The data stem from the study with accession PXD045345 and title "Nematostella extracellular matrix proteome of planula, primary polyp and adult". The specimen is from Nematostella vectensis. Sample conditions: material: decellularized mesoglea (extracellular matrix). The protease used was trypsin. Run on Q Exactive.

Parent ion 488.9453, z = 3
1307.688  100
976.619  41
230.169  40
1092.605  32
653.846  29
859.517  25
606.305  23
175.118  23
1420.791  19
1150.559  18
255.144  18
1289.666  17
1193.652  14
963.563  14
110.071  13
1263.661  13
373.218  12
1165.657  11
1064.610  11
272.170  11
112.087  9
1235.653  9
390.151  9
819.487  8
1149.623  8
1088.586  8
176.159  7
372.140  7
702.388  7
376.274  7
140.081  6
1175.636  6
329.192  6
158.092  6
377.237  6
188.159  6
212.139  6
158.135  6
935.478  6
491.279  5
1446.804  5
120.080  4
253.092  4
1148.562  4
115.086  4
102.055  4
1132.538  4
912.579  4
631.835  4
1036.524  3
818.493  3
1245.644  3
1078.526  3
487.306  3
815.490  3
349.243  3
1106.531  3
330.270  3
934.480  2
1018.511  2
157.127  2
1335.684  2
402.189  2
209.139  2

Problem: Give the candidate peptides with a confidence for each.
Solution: (tmt)-FNDK(tmt)ETPR
Assignment confidence: 99%

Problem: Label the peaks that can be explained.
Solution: {"tag ion": 230.17, "b5+": 1092.61, "y5+": 859.52, "b3+": 606.31, "y1+": 175.12, "y2-NH3+": 255.14, "b6+": 1193.65, "b4+": 963.56, "y3+": 373.22, "a6+": 1165.66, "a5+": 1064.61, "y2+": 272.17, "imm. R-NH3": 112.09, "y7+": 1088.59, "b6-H2O+": 1175.64, "y1-NH3+": 158.09, "b1+": 377.24, "b2+": 491.28, "imm. F": 120.08, "imm. E": 102.06, "a1+": 349.24}

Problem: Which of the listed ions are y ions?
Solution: y1, y2, y3, y5 and y7.